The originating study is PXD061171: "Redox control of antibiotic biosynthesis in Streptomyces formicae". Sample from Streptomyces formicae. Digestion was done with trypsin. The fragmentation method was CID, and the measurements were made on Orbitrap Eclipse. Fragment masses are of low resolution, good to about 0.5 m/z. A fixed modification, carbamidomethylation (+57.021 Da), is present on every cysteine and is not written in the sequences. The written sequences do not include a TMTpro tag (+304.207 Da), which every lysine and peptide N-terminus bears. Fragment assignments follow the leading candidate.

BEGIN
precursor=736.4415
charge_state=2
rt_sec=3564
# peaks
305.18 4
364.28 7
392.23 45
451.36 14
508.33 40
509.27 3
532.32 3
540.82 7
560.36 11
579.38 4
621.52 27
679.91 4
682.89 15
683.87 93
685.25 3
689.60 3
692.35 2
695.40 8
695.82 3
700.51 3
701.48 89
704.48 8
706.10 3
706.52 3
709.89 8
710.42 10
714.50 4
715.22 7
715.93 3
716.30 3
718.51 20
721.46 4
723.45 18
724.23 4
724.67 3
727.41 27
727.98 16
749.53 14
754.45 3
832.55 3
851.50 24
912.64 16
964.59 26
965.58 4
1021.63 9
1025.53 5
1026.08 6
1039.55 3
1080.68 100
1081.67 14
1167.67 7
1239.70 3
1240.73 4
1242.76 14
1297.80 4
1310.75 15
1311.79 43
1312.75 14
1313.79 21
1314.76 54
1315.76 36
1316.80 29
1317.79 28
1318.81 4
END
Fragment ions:
451.36 y1
508.33 y2
621.52 y3
749.53 y4
912.64 y5
1080.68 y7
540.82 y7^2
392.23 b1
560.36 b3
723.45 b4
851.50 b5
964.59 b6
1021.63 b7
364.28 a1
532.32 a3
695.40 a4
727.41 prec-18^2
509.27 y2 13C
1081.67 y7 13C
Peptide: SPAYQLGK
Assignment confidence: 99%
Elemental formula: C55[13C]14H112N12[15N]4O18
Monoisotopic mass: 1470.8692 Da
Mass error: -0.5 ppm
Backbone bonds with an ion: 6 of 7
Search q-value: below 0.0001
Protein match: Ubiquinone biosynthesis monooxygenase UbiB (KY5_5313c, A0A291QF47)
Protein positions: 389-396
Species: Streptomyces formicae
Neutral mass: 1470.868 Da